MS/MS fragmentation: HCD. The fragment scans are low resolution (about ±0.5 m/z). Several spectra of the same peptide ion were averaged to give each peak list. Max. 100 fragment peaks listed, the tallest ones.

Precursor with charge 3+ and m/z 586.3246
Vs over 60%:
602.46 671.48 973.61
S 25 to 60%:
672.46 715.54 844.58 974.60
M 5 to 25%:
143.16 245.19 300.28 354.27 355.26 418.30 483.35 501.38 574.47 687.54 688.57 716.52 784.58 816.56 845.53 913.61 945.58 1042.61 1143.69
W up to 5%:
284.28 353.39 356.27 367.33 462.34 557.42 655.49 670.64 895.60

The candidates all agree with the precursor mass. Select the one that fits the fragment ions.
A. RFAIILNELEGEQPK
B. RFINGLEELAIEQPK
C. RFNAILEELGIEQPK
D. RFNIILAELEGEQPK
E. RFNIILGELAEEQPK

RFNAILEELGIEQPK, option C.

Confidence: near certain, 99%
Ion assignments:
501.38,y4
671.48,y6
784.58,y7
913.61,y8
1042.61,y9
670.64,y12^2
418.30,b3
245.19,b4^2
602.46,b5
715.54,b6
844.58,b7
973.61,b8
1143.69,b10
354.27,y3-18
355.26,y3-17
483.35,y4-18
895.60,y8-18
574.47,a5
687.54,a6
816.56,a7
945.58,a8
356.27,y3-17 M+1
672.46,y6 M+1
716.52,b6 M+1
845.53,b7 M+1
974.60,b8 M+1